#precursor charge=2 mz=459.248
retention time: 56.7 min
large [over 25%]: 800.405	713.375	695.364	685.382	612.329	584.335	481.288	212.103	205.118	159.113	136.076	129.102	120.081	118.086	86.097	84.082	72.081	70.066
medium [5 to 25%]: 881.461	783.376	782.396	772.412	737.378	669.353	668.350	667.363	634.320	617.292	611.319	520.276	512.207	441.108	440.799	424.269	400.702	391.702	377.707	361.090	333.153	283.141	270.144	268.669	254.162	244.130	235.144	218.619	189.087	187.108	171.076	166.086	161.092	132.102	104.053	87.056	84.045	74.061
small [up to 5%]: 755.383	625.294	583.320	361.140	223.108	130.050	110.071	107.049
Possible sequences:
1) RPGLGMTSV	firm
Modifications: none | Elemental formula: C38H68N12O12S | Monoisotopic mass: 916.4800 Da | Matched intensity: 67% | Cleavages seen: 6 of 8 | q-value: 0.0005 | Source protein: All-trans-retinol 13,14-reductase (RETSAT, Q6NUM9) | Residues: 382-390 | Organism: Homo sapiens | Neutral mass: 916.481 Da | Residues the ladder does not order: R1-P2, G3-L4
Peak identities: imm P (70.066), imm V (72.081), imm T (74.061), imm L/I (86.097), imm M (104.053), y1 (118.086), internal TS-CO (161.092), internal TS-H2O (171.076), y2-H2O (187.108), internal TS (189.087), y2 (205.118), b2 (254.162), b8-H2O^2+ (391.702), b8^2+ (400.702), b4 (424.269), b5 (481.288), a6 (584.335), b6 (612.329), a7 (685.382), b7-H2O (695.364), b7 (713.375), a8 (772.412), b8-H2O (782.396), b8-NH3 (783.376), b8 (800.405)

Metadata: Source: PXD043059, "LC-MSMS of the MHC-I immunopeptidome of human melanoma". The specimen is from Homo sapiens. Sample details: extract: MHC class I immunoprecipitated peptides. Proteolytic digestion was not part of the sample preparation. The spectra were recorded on orbitrap.